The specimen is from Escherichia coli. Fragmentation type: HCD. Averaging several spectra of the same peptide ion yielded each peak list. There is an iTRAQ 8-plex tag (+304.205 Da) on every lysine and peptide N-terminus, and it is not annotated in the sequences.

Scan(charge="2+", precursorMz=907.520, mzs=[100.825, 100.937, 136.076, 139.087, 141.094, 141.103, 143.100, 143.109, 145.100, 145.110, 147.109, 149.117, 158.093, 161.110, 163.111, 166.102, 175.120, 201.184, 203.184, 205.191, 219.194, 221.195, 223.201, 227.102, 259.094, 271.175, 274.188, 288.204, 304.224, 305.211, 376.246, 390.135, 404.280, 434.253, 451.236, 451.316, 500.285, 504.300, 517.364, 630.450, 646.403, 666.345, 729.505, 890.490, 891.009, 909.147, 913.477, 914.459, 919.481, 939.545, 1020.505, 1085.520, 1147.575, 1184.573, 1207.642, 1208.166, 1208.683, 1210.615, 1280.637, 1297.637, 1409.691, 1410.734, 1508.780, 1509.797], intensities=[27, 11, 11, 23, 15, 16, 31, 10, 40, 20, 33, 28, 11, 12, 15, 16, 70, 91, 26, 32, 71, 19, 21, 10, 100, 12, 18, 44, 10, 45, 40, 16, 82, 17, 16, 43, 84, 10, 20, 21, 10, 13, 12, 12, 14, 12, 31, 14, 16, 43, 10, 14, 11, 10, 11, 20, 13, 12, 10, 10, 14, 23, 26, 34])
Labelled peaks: 175.120 -> y1; 274.188 -> y2; 500.285 -> y4; 913.477 -> y8; 1085.520 -> y10; 1184.573 -> y11; 1297.637 -> y12; 1410.734 -> y13; 404.280 -> b1; 517.364 -> b2; 630.450 -> b3; 729.505 -> b4; 158.093 -> y1-NH3; 1280.637 -> y12-NH3; 305.211 -> cleaved tag
Peptide matches:
- VILVGN[+0.9840]LGQDPEVR (0.99)
Formula: C73[13C]7H136N21[15N]O25
Calculated monoisotopic mass: 1813.0252 Da
Matched intensity: 28%
Backbone bonds with an ion: 8 of 13
Order not fixed by the main ion series: G5-N6, L7-D10, P11-E12